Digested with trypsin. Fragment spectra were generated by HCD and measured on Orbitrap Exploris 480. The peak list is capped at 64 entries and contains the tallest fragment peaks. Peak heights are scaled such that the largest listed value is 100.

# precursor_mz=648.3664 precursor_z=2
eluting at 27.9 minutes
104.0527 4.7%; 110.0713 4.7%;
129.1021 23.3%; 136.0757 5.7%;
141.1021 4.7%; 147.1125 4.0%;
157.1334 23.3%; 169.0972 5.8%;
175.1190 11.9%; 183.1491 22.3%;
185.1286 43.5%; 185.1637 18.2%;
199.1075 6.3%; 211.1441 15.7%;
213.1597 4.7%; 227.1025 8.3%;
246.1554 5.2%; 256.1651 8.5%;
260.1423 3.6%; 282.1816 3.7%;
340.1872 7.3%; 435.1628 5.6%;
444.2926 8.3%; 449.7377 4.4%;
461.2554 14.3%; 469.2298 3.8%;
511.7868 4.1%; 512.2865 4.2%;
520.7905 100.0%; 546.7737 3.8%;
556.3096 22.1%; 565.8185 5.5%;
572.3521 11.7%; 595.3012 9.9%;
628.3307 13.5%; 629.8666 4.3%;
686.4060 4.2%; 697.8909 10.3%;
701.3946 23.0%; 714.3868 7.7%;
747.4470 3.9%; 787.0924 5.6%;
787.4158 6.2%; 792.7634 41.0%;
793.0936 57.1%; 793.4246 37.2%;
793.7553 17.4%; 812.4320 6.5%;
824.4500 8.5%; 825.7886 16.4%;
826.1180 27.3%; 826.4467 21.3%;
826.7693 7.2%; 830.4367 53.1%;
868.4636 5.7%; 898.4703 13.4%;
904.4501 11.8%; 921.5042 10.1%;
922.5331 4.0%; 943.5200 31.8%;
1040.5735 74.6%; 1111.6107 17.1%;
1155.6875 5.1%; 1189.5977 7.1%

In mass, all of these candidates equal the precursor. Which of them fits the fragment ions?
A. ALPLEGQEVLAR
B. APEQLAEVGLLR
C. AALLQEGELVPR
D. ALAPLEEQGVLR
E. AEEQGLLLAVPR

The peptide is ALAPLEEQGVLR (D). Matched b and y ions stand at 6 for A, 3 for B, 4 for C, 12 for D and 1 for E.

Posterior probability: 90%
Annotation: 141.1021 -> int(AP-CO) | 157.1334 -> a2 | 169.0972 -> int(AP) | 175.1190 -> y1 | 183.1491 -> int(PL-CO) | 185.1286 -> b2 | 185.1637 -> int(VL-CO) | 211.1441 -> int(PL) | 213.1597 -> int(VL) | 256.1651 -> b3 | 282.1816 -> int(LAP) | 340.1872 -> int(PLE) | 444.2926 -> y4 | 469.2298 -> int(PLEE) | 511.7868 -> y9-H2O 2+ | 512.2865 -> y9-H2O 2+ 13C | 520.7905 -> y9 2+ | 556.3096 -> y10 2+ | 572.3521 -> y5 | 701.3946 -> y6 | 812.4320 -> y7-H2O | 830.4367 -> y7 | 943.5200 -> y8 | 1040.5735 -> y9 | 1111.6107 -> y10